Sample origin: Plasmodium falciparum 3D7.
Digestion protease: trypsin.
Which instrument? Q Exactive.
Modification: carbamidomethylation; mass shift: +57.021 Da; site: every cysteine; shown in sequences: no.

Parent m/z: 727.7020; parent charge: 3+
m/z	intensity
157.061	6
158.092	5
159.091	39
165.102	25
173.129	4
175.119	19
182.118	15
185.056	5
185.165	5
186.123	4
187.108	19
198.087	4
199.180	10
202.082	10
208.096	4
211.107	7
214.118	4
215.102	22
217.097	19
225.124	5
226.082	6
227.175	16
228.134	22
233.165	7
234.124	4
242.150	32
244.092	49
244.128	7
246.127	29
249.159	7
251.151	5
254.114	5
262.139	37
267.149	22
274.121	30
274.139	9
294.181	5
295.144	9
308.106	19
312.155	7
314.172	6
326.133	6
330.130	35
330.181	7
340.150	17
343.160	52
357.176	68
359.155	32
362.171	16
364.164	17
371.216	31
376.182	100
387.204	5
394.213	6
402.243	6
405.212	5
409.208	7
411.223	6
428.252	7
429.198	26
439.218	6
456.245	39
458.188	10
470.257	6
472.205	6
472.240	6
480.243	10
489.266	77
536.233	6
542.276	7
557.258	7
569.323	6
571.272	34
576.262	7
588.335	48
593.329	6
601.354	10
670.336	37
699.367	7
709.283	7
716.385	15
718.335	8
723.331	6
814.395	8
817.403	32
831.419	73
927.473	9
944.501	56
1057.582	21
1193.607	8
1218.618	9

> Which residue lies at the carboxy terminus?
K = lysine.

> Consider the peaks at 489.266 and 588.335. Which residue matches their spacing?
Gap of 99.069 observed, consistent with residue mass 99.068 for valine (V).

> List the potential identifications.
1. LQDVDVFFCILNEVINDK: 99%

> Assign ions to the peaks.
internal-DV-CO (187.108), internal-IL-CO (199.180), internal-DV (215.102), b2-NH3 (225.124), internal-IL (227.175), internal-LN (228.134), b2 (242.150), internal-QD (244.092), y2-H2O (244.128), internal-CI-CO (246.127), y2 (262.139), internal-FF-CO (267.149), internal-CI (274.121), internal-FF (295.144), internal-FC (308.106), internal-VDV (314.172), internal-DVD (330.130), b3-NH3 (340.150), internal-QDV (343.160), b3 (357.176), y3-NH3 (359.155), internal-DVF (362.171), y3 (376.182), internal-CIL (387.204), internal-VFF (394.213), a4 (428.252), internal-DVDV (429.198), b4-NH3 (439.218), b4 (456.245), internal-QDVD (458.188), internal-ILNE (470.257), y4-NH3 (472.240), y4 (489.266), b5 (571.272), y5 (588.335), b6 (670.336), y6-H2O (699.367), y7-NH3 (814.395), b7 (817.403), y7 (831.419), y8-NH3 (927.473), y8 (944.501), y9 (1057.582)

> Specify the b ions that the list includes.
b2, b3, b4, b5, b6 and b7.

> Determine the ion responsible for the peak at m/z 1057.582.
m/z 1057.582 is labelled y9, which refers to the last 9 residues (ILNEVINDK), charge 1+.